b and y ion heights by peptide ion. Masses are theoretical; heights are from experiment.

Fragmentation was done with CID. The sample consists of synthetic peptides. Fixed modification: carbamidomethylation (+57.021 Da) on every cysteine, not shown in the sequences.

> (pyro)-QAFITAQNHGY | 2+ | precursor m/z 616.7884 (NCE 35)
239.10; 100 "y2"
330.14; 500 "b3"
376.16; 400 "y3"
443.23; 3601 "b4"
452.22; 1400 "y8(2+)"
490.20; 1500 "y4"
497.74; 100 "b9(2+)"
525.75; 3100 "y9(2+)"
544.28; 3000 "b5"
689.30; 3899 "y6"
743.37; 300 "b7"
790.35; 9999 "y7"
857.42; 200 "b8"
903.43; 500 "y8"
994.47; 300 "b9"
1051.50; 100 "b10"

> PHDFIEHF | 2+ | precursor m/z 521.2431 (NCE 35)
166.09; 1100 "y1"
235.12; 5600 "b2"
249.11; 200 "b4(2+)"
303.15; 1800 "y2"
305.65; 200 "b5(2+)"
350.15; 1100 "b3"
404.19; 400 "y6(2+)"
432.19; 800 "y3"
438.70; 9999 "b7(2+)"
472.72; 9301 "y7(2+)"
497.21; 1200 "b4"
545.27; 600 "y4"
610.30; 1000 "b5"
692.34; 1999 "y5"
739.34; 2900 "b6"
807.37; 7001 "y6"
876.40; 1500 "b7"
944.43; 300 "y7"

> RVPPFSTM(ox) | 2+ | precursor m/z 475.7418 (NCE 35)
166.05; 5200 "y1"
267.10; 4299 "y2"
299.18; 100 "b5(2+)"
342.70; 200 "b6(2+)"
353.23; 7001 "b3"
354.13; 3100 "y3"
393.22; 1000 "b7(2+)"
450.28; 700 "b4"
501.20; 500 "y4"
597.35; 9999 "b5"
598.25; 9901 "y5"
684.38; 5600 "b6"
785.43; 8500 "b7"

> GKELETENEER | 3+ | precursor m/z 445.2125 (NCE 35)
175.12; 300 "y1"
186.12; 300 "b2"
274.13; 900 "y4(2+)"
279.15; 200 "b5(2+)"
304.16; 1100 "y2"
315.17; 400 "b3"
329.67; 600 "b6(2+)"
338.65; 300 "y5(2+)"
389.17; 1700 "y6(2+)"
394.20; 2099 "b7(2+)"
428.25; 1600 "b4"
433.20; 9999 "y3"
510.24; 200 "y8(2+)"
515.74; 600 "b9(2+)"
547.25; 3401 "y4"
557.29; 1600 "b5"
574.76; 200 "y9(2+)"
658.34; 400 "b6"
676.29; 400 "y5"
777.34; 200 "y6"
787.38; 500 "b7"

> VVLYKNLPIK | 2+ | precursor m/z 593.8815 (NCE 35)
199.14; 900 "b2"
292.69; 200 "y5(2+)"
312.23; 800 "b3"
356.74; 100 "y6(2+)"
357.25; 1100 "y3"
438.27; 500 "y7(2+)"
464.29; 100 "b8(2+)"
470.33; 400 "y4"
475.29; 300 "b4"
494.81; 9999 "y8(2+)"
544.35; 2199 "y9(2+)"
584.38; 1700 "y5"
712.47; 2199 "y6"
717.43; 200 "b6"
830.51; 1100 "b7"
875.53; 3601 "y7"
988.62; 3501 "y8"
1040.65; 800 "b9"

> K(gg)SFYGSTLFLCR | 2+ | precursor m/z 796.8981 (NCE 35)
330.18; 1400 "b2"
335.15; 1700 "y2"
405.22; 100 "y6(2+)"
448.23; 3000 "y3"
448.74; 400 "y7(2+)"
477.25; 2400 "b3"
499.75; 200 "b8(2+)"
573.28; 100 "b9(2+)"
595.30; 5600 "y4"
629.83; 300 "b10(2+)"
632.31; 500 "y10(2+)"
640.31; 4199 "b4"
675.83; 200 "y11(2+)"
697.33; 1300 "b5"
708.39; 2199 "y5"
709.84; 500 "b11(2+)"
784.36; 1000 "b6"
809.43; 1999 "y6"
885.41; 900 "b7"
896.47; 2300 "y7"
953.49; 9999 "y8"
998.49; 2600 "b8"
1116.55; 6298 "y9"
1145.56; 2099 "b9"
1258.65; 1700 "b10"
1263.62; 5600 "y10"
1350.65; 1000 "y11"
1418.68; 700 "b11"

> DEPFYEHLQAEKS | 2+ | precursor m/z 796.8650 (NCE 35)
245.08; 100 "b2"
434.22; 400 "y4"
562.28; 300 "y5"
626.30; 200 "y10(2+)"
652.26; 200 "b5"
675.37; 9999 "y6"
739.35; 900 "y12(2+)"
744.34; 200 "b12(2+)"
781.30; 100 "b6"
812.43; 700 "y7"
918.36; 300 "b7"
941.47; 900 "y8"
1031.45; 500 "b8"
1104.53; 1000 "y9"
1159.51; 800 "b9"
1230.54; 500 "b10"
1251.60; 200 "y10"
1348.65; 400 "y11"
1359.59; 1100 "b11"

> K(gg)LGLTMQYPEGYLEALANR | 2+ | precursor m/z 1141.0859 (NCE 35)
356.23; 200 "b2"
360.20; 300 "y3"
413.25; 100 "b3"
473.28; 400 "y4"
526.33; 700 "b4"
544.32; 900 "y5"
627.38; 500 "b5"
673.36; 700 "y6"
758.42; 800 "b6"
786.45; 900 "y7"
869.43; 200 "b14(2+)"
886.48; 1300 "b7"
949.51; 300 "y8"
963.47; 100 "y17(2+)"
997.01; 100 "b17(2+)"
1006.53; 1300 "y9"
1049.54; 4699 "b8"
1232.63; 9999 "y11"
1275.64; 600 "b10"
1332.66; 200 "b11"
1395.69; 3899 "y12"
1495.72; 500 "b12"
1523.75; 1600 "y13"
1608.81; 500 "b13"
1654.79; 1700 "y14"
1737.85; 600 "b14"
1755.84; 1700 "y15"
1808.89; 400 "b15"
1868.92; 200 "y16"
1921.97; 500 "b16"
1925.94; 1100 "y17"
1993.01; 300 "b17"

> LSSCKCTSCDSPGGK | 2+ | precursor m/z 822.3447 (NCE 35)
261.16; 600 "y3"
358.21; 5400 "y4"
445.24; 8100 "y5"
448.19; 600 "b4"
542.71; 300 "b9(2+)"
560.27; 1300 "y6"
576.28; 1100 "b5"
598.76; 600 "y11(2+)"
600.23; 100 "b10(2+)"
678.77; 2700 "y12(2+)"
692.27; 200 "b12(2+)"
720.30; 2500 "y7"
722.29; 7099 "y13(2+)"
736.31; 1400 "b6"
749.29; 700 "b14(2+)"
765.80; 3200 "y14(2+)"
807.33; 4599 "y8"
837.36; 900 "b7"
908.38; 5097 "y9"
924.39; 900 "b8"
1068.41; 9999 "y10"
1084.42; 600 "b9"
1196.50; 2199 "y11"
1199.45; 8197 "b10"
1286.48; 3899 "b11"
1356.53; 500 "y12"
1383.53; 200 "b12"
1440.56; 400 "b13"
1443.57; 400 "y13"
1497.58; 400 "b14"